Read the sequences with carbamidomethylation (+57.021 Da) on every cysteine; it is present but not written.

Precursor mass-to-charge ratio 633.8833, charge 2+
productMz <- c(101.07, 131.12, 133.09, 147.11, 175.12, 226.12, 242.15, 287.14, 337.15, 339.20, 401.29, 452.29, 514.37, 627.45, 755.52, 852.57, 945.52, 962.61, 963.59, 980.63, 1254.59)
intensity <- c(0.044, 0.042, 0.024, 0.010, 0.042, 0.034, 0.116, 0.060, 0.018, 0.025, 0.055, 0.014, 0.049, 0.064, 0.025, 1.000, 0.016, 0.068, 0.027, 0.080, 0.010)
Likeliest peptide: (+42.01)-MIQPQLILLR (almost certain)
Chemical formula: C58H103N15O14S
Calculated mass: 1265.7530 Da
Matched intensity: 90%
Cleavages seen: 7 of 9
Species: Trypanosoma brucei
Residues whose order the peaks leave open: M1-I2
Matched peaks: 101.07 imm Q, 175.12 y1, 226.12 internal QP, 242.15 internal IQ, 287.14 b2, 339.20 internal IQP, 401.29 y3, 452.29 internal PQLI, 514.37 y4, 627.45 y5, 755.52 y6, 852.57 y7, 963.59 y8-NH3, 980.63 y8

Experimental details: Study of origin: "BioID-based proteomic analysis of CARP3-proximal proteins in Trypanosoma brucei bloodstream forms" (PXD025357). The sample analysed here came from Trypanosoma brucei. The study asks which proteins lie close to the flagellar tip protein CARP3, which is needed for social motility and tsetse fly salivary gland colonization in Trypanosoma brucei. The sample: material: cells; time: bloodstream form. Enzymatic digestion was performed using trypsin. The data come from Q Exactive. Processing: isotope clusters collapsed and converted to charge 1; other peaks left as measured.